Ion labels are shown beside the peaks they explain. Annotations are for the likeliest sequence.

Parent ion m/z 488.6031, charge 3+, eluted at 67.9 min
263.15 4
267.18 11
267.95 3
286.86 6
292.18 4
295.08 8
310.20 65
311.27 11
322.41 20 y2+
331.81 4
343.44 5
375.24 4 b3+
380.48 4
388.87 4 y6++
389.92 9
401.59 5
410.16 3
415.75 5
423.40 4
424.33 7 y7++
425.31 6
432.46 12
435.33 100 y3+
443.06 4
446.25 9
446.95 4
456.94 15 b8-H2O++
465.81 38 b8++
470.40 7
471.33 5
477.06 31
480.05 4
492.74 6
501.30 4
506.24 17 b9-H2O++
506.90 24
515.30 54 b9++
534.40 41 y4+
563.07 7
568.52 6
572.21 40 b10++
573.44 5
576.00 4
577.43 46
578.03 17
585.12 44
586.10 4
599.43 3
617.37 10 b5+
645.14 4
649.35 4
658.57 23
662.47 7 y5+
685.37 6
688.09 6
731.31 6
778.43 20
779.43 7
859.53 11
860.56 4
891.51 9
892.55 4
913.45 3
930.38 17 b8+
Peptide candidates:
* QFVLEANQVIFR	0.99
Mods: none
Calculated mass: 1462.7932 Da
Intensity explained: 42%
Source protein: DUF4251 domain-containing protein (BatF92_14120, A0A0P0FC02)
Residues: 67-78
Taxon: Bacteroides thetaiotaomicron
Precursor neutral mass: 1462.787 Da

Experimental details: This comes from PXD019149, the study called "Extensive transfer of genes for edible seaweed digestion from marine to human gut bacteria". Taxonomy: Bacteroides thetaiotaomicron. Experimental condition: strain: 3731. Digestion enzyme: trypsin. Instrument: LTQ Orbitrap Classic, CID. Fragment m/z values are accurate only to about 0.5.